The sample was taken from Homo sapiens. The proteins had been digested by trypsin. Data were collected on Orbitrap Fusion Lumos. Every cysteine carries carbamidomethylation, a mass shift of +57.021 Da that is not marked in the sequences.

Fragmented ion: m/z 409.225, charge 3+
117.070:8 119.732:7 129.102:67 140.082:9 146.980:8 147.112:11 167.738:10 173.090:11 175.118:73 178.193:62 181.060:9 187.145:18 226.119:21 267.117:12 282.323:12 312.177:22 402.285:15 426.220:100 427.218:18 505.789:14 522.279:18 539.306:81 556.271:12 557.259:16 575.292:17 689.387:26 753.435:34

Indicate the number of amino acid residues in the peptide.
Length: 10 residues.

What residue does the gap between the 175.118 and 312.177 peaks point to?
The gap amounts to 137.059; the matching residue is histidine (H) at residue mass 137.059.

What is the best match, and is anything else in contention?
* TNKETIINHR | very high

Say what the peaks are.
175.12: y1; 312.18: y2; 426.22: y3; 505.79: y8 2+; 522.28: y4-NH3; 539.31: y4; 556.27: b5-H2O; 557.26: b5-NH3; 753.44: y6

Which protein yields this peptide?
Low-density lipoprotein receptor-related protein 2 (LRP2, P98164), residues 3259 to 3268.